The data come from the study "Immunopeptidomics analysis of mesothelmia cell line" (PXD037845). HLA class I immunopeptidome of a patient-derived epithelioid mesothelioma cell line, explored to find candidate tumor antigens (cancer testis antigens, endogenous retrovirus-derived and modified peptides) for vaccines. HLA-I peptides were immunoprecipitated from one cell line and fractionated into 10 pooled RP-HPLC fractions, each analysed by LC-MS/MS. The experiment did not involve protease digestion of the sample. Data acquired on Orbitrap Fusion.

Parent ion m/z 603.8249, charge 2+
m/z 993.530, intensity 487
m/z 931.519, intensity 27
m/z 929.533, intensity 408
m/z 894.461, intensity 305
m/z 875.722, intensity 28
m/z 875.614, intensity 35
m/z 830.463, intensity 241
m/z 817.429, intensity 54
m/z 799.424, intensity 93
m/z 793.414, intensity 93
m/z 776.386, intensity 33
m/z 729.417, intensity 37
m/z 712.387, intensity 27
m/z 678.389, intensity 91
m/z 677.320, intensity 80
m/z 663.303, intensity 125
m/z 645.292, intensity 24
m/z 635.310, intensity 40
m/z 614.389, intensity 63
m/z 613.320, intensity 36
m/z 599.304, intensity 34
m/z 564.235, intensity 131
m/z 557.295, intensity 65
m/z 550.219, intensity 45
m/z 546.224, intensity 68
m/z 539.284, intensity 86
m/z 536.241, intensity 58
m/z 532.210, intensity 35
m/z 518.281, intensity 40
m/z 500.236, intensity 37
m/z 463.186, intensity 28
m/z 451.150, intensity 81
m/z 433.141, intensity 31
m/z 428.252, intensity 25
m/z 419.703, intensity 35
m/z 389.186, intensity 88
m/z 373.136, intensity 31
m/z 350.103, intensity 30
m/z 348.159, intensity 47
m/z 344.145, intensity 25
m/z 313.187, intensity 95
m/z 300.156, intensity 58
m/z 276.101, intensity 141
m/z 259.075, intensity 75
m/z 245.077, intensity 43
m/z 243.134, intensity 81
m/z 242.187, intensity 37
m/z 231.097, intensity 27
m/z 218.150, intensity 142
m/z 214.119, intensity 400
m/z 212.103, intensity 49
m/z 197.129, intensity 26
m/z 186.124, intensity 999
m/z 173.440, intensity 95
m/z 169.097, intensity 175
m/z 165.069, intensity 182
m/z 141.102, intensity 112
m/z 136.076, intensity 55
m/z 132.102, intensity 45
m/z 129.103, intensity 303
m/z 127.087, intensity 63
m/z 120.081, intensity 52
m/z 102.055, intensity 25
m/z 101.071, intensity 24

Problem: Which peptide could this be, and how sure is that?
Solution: NVVTDSM[+15.9949]LIKA 0.99

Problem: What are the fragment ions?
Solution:
| m/z | ion |
|---|---|
| 186.124 | a2 |
| 214.119 | b2 |
| 218.150 | y2 |
| 313.187 | b3 |
| 348.159 | int SM[+15.9949]L |
| 350.103 | int DSM[+15.9949] |
| 451.150 | int TDSM[+15.9949] |
| 463.186 | int DSM[+15.9949]L |
| 614.389 | y6-64 |
| 678.389 | y6 |
| 729.417 | y7-64 |
| 776.386 | y7-17 |
| 793.414 | y7 |
| 830.463 | y8-64 |
| 894.461 | y8 |
| 929.533 | y9-64 |
| 993.530 | y9 |